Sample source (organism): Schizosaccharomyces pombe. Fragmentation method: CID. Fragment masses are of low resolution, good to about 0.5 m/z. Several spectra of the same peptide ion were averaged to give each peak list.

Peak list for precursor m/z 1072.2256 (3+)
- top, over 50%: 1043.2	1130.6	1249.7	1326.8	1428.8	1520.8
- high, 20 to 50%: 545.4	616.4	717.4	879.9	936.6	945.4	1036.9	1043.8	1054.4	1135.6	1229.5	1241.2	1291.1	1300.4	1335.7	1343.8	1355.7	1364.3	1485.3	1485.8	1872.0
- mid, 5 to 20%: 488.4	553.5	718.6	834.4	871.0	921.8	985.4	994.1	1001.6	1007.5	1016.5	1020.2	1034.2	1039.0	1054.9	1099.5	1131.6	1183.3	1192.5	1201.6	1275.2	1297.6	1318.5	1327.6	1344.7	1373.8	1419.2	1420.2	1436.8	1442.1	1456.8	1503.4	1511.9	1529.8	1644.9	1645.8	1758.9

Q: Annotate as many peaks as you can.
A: 488.4 y4, 545.4 y5, 616.4 y6, 717.4 y7, 945.4 y9, 1016.5 y10, 1130.6 y11, 1343.8 y13, 1456.8 y14, 921.8 y18^2, 1007.5 y20^2, 1275.2 y25^2, 1436.8 y28^2, 553.5 b6, 1001.6 b10, 1201.6 b12, 1373.8 b14, 1758.9 b18, 879.9 b18^2, 1872.0 b19, 936.6 b19^2, 1043.2 b21^2, 1135.6 b23^2, 1249.7 b25^2, 1300.4 b26^2, 1335.7 b27^2, 1364.3 b28^2, 1428.8 b29^2, 1485.3 b30^2, 1520.8 b31^2, 871.0 b18-18^2, 1034.2 b21-18^2, 1326.8 b27-18^2, 1511.9 b31-18^2, 718.6 y7 isotope, 1131.6 y11 isotope, 1344.7 y13 isotope

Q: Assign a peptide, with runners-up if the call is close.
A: AGTLPILTSM[Oxidation]AETASGQLLNVNADITAGELAR
P(correct): 0.99

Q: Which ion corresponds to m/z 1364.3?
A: Peak at m/z 1364.3, assigned b28^2: the first 28 residues (AGTLPILTSMAETASGQLLNVNADITAG), charge 2+.

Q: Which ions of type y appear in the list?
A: y4, y5, y6, y7, y9, y10, y11, y13, y14, y18, y20, y25 and y28.

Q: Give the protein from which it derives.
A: Protein arg11, mitochondrial (arg11, P31318), residues 222 to 253.